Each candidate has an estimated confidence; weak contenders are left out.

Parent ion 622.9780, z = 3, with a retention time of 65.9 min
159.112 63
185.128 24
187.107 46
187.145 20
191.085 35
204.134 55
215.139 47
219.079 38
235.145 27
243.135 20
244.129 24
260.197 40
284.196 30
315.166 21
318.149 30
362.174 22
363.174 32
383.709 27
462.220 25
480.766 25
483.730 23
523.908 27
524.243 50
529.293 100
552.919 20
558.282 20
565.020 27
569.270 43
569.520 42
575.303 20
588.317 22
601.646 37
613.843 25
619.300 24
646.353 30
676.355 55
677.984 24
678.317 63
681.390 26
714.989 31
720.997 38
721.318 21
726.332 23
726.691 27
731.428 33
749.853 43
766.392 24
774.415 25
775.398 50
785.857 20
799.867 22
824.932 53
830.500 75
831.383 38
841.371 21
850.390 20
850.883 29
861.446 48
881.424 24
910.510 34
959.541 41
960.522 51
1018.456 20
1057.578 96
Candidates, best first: {"M(+15.99)AVEETGM(+15.99)GVVEDKVIK": "fairly high, 90%"}
Formula: C78H135N19O29S2
Calculated mass: 1865.9115 Da
Backbone bonds with an ion: 6 of 16
Neutral mass: 1865.912 Da
Residues the ladder does not order: M1-A2, T6-V10, E12-V15, I16-K17
Peak annotations: 260.20 y2, 731.43 y6, 830.50 y7, 646.35 y12++, 775.40 y14++, 824.93 y15++, 219.08 b2, 318.15 b3, 766.39 y14-H2O++, 191.09 a2, 601.65 precursor-CH4SO+++

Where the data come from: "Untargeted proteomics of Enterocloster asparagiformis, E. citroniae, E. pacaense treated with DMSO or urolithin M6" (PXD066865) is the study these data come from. Sample details: material: cell lysate; treatment: vehicle (DMSO); time: 4 h. The peptides come from proteins digested with trypsin. The data come from Orbitrap Fusion.